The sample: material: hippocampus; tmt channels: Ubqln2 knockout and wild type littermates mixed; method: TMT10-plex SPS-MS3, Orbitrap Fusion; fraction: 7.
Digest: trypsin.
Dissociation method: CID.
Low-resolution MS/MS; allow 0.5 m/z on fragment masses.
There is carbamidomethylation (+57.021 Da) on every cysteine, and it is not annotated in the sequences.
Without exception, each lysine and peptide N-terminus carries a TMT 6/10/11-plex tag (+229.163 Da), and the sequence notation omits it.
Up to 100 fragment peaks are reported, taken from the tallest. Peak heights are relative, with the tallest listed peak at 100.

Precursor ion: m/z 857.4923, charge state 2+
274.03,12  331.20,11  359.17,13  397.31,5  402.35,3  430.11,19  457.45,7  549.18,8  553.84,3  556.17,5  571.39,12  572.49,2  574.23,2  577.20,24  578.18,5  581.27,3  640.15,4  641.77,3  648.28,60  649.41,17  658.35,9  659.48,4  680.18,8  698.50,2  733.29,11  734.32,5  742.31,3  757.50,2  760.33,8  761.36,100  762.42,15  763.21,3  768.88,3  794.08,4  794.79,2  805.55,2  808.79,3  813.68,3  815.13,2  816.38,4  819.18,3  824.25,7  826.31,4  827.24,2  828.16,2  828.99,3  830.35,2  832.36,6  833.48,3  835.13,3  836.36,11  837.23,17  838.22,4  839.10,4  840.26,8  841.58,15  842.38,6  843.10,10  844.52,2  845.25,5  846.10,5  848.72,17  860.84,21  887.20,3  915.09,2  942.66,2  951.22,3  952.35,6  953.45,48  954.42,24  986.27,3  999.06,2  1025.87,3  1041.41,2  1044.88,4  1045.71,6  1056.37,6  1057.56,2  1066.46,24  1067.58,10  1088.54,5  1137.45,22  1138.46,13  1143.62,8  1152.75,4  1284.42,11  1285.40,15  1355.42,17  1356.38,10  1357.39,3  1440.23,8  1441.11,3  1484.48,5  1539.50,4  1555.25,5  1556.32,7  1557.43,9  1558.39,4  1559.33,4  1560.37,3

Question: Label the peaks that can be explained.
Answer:
274.03,y2
571.39,y5
658.35,y6
953.45,y9
1066.46,y10
1137.45,y11
1284.42,y12
1355.42,y13
359.17,b1
430.11,b2
577.20,b3
648.28,b4
761.36,b5
1056.37,b8
1143.62,b9
640.15,y6-H2O
836.36,y8-H2O
837.23,y8-NH3
331.20,a1
549.18,a3
733.29,a5
832.36,a6
848.72,prec-H2O(2+)
572.49,y5 M+1
578.18,b3 M+1
649.41,b4 M+1
659.48,y6 M+1
762.42,b5 M+1
838.22,y8-NH3 M+1
954.42,y9 M+1
1057.56,b8 M+1
1067.58,y10 M+1
1138.46,y11 M+1
1356.38,y13 M+1

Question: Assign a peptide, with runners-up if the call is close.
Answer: {"EAFAIVPVSPAEVR": "very strong, 99%"}